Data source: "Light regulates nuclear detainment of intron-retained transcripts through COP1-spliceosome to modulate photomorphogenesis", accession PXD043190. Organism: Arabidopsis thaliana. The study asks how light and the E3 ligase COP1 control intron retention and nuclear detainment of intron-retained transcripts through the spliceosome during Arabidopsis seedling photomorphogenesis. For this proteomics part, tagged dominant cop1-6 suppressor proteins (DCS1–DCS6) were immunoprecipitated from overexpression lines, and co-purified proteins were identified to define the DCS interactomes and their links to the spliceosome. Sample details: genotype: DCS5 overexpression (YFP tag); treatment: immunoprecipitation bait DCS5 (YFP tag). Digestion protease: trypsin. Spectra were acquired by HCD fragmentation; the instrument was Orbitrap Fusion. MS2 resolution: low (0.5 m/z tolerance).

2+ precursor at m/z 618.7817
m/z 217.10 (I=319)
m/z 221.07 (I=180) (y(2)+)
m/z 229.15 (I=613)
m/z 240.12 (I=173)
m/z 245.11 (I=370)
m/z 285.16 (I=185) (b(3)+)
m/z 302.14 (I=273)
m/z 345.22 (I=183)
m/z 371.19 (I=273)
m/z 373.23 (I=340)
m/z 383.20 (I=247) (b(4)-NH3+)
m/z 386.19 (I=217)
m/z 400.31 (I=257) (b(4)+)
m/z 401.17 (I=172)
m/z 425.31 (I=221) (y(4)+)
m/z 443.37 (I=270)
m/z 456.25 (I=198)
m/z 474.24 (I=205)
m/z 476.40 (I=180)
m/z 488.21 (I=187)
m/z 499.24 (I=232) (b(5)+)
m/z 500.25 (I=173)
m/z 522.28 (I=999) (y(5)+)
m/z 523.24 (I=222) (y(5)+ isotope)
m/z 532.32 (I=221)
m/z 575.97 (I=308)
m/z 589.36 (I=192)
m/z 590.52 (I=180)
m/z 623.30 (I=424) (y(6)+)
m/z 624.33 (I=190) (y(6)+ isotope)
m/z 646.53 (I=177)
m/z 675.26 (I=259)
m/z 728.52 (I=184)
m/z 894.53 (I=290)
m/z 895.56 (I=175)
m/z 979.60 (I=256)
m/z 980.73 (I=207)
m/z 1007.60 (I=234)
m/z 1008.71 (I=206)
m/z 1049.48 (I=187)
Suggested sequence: GNIDVDTPFGAM
How sure: high
Mods: none
Formula: C53H81N13O19S
Precursor mass error: -0.3 ppm
Backbone bonds with an ion: 7 of 11
Observed mass: 1235.549 Da
Order taken from the database: G1-I3, F9-G10, A11-M12